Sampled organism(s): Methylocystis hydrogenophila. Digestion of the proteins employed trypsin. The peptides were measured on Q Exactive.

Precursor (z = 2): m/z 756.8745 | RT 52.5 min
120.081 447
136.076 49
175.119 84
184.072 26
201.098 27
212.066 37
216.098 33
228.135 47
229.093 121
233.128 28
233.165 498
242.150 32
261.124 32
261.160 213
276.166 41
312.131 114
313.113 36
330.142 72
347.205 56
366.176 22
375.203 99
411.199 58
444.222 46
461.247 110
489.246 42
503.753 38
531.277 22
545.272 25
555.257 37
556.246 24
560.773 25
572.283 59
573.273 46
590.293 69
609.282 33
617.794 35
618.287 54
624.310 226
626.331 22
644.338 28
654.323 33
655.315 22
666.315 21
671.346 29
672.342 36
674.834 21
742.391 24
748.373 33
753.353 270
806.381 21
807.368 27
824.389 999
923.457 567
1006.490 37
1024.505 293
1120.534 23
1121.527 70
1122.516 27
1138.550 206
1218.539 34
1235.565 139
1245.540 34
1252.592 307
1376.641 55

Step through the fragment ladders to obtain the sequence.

The precursor sits at m/z 756.8745 with charge 2+, so the neutral mass is 1511.734 Da.

y-ion series, C-terminus onward, starting at 19.018 (water plus a proton):
y1 175.119: +156.101 = R
y2 276.166: +101.047 = T
y3 347.205: +71.039 = A
y4 461.247: +114.042 = N
y5 624.310: +163.063 = Y
y6 753.353: +129.043 = E
y7 824.389: +71.036 = A
y8 923.457: +99.068 = V
y9 1024.505: +101.048 = T
y10 1138.550: +114.045 = N
y11 1252.592: +114.042 = N
Delta mass, final y ion to intact peptide (MH+): 260.15 = perhaps F + L/I (order unknown)

b ions read from the N-terminal end; the starting point is a proton (1.007):
b2 261.160: +260.153 = perhaps F + L/I (order unknown)
b3 375.203: +114.043 = N
b4 489.246: +114.043 = N
b5 590.293: +101.047 = T

Together the steps give <gap 260.153>NNTVAEYNATR, with each open stretch written as its mass.

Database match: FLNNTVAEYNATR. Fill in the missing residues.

260.153: FL, 260.152 by calculation
Whole peptide: calculated 1511.737 Da, measured 1511.734.

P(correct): 99%
Labelled peaks:
ion	m/z
y1+	175.119
y2+	276.166
y3+	347.205
y4+	461.247
y5+	624.310
y6+	753.353
y7+	824.389
y8+	923.457
y9+	1024.505
y10+	1138.550
y11+	1252.592
b2+	261.160
b3+	375.203
b4+	489.246
b5+	590.293
y4-NH3+	444.222
y7-H2O+	806.381
y7-NH3+	807.368
y9-H2O+	1006.490
y9-H2O++	503.753
y10-H2O+	1120.534
y10-NH3+	1121.527
y10-H2O++	560.773
y11-NH3+	1235.565
y11-H2O++	617.794
y11-NH3++	618.287
y12-NH3++	674.834
b5-H2O+	572.283
b6-H2O+	671.346
b6-NH3+	672.342
b7-H2O+	742.391
a2+	233.165
int(NN-CO)	201.098
int(NT)	216.098
int(LN)	228.135
int(NN)	229.093
int(NNT-H2O)	312.131
int(NNT)	330.142
immonium F	120.081
immonium Y	136.076